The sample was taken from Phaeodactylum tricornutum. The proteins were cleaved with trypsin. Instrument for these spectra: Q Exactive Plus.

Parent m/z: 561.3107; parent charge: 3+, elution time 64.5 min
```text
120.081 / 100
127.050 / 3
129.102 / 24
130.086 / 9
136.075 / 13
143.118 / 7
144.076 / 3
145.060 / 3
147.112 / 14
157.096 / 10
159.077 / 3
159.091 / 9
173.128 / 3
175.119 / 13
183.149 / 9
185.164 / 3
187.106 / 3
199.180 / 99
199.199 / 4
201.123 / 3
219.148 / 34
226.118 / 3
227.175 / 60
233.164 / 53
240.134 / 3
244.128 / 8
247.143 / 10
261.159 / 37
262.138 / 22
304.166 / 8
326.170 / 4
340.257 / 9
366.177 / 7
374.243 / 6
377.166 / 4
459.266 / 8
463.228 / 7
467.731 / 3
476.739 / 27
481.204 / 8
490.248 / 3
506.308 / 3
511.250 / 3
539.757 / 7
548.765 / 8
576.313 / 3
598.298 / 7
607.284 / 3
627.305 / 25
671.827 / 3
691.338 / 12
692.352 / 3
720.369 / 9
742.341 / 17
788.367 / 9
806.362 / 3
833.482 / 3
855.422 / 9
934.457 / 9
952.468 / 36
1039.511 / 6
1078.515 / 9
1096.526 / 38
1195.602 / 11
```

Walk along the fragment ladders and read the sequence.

Converting the precursor at m/z 561.3107 (3+) to neutral mass gives 1680.910 Da.

Starting from water plus a proton (19.018), the y series reads from the C-terminus:
y1 147.112: +128.094 = K
y2 262.138: +115.026 = D
y3 377.166: +115.028 = D
y4 490.248: +113.082 = L/I
y5 627.305: +137.057 = H
y6 742.341: +115.036 = D
y7 855.422: +113.081 = L/I
y8 952.468: +97.046 = P
y9 1039.511: +87.043 = S
y10 1096.526: +57.015 = G
y11 1195.602: +99.076 = V
The whole peptide (MH+) lies 486.32 above the last y ion, matching a gap, left open

b series, N-terminal end first, starting from the mass of a proton (1.007):
b2 227.175: +226.168 = possibly L/I + L/I
b3 340.257: +113.082 = L/I

The complement of y 1195.602 lies 147.07 from b 340.257: F

Putting the steps together: <gap 226.168>LFVGSPLDHLDDK. This is not a full sequence. Mass does not tell L from I, so L stands for either.

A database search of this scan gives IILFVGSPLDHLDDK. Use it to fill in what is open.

- II: calculated 226.168, observed 226.168
Total: 1680.909 Da calculated, 1680.910 Da from the precursor.

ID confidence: 99%
Ion assignments: 120.081 is F immonium, 127.050 is internal GS-H2O, 129.102 is y1-H2O, 130.086 is y1-NH3, 145.060 is internal GS, 147.112 is y1, 157.096 is internal VG, 199.180 is a2, 219.148 is internal FV-CO, 227.175 is b2, 233.164 is internal LF-CO, 244.128 is y2-H2O, 247.143 is internal FV, 261.159 is internal LF, 262.138 is y2, 304.166 is internal FVG, 326.170 is internal PLD, 340.257 is b3, 366.177 is internal LDH, 374.243 is internal ILF, 377.166 is y3, 463.228 is internal PLDH, 467.731 is y8-H2O 2+, 476.739 is y8 2+, 481.204 is internal DHLD, 490.248 is y4, 511.250 is y9-H2O 2+, 539.757 is y10-H2O 2+, 548.765 is y10 2+, 576.313 is internal PLDHL, 598.298 is y11 2+, 627.305 is y5, 671.827 is y12 2+, 691.338 is internal PLDHLD, 742.341 is y6, 855.422 is y7, 934.457 is y8-H2O, 952.468 is y8, 1039.511 is y9, 1078.515 is y10-H2O, 1096.526 is y10, 1195.602 is y11